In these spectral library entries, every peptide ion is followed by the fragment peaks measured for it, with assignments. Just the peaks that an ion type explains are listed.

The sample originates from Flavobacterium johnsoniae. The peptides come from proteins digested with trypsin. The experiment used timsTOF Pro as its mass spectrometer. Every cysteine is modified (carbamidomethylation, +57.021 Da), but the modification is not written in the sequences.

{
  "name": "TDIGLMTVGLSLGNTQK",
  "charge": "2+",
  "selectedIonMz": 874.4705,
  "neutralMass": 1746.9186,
  "moz": [258.144,369.176,387.190,472.277,482.257,500.262,547.284,613.299,631.320,660.356,714.348,732.346,747.400,757.418,813.422,815.415,860.483,917.488,1001.519,1016.580,1099.609,1117.620,1248.657],
  "height": [12,18,41,18,19,33,47,11,10,30,17,13,90,15,33,21,50,100,12,48,11,53,41],
  "annotation": ["y(2)-NH3","b(4)-H2O","b(4)","a(5)","b(5)-H2O","b(5)","y(5)","b(6)-H2O","b(6)","y(6)","b(7)-H2O","b(7)","y(7)","y(15)-H2O++","b(8)-H2O","y(16)-NH3++","y(8)","y(9)","b(10)","y(10)","y(11)-H2O","y(11)","y(12)"]
}
Est. probability: 0.99

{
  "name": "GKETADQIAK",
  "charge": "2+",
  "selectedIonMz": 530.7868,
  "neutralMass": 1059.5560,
  "moz": [297.157,315.163,331.236,459.284,557.293,574.319,584.257,602.274,645.356,728.387,730.340,746.399,843.419,857.436,875.446,914.450,986.514,1003.536,1060.564],
  "height": [2,5,1,6,2,6,3,5,10,3,6,24,7,6,50,3,4,5,100],
  "annotation": ["b(3)-H2O","b(3)","y(3)","y(4)","y(5)-NH3","y(5)","b(6)-H2O","b(6)","y(6)","y(7)-H2O","b(7)","y(7)","b(8)","y(8)-H2O","y(8)","b(9)","y(9)-NH3","y(9)","precursor"]
}
Est. probability: 0.99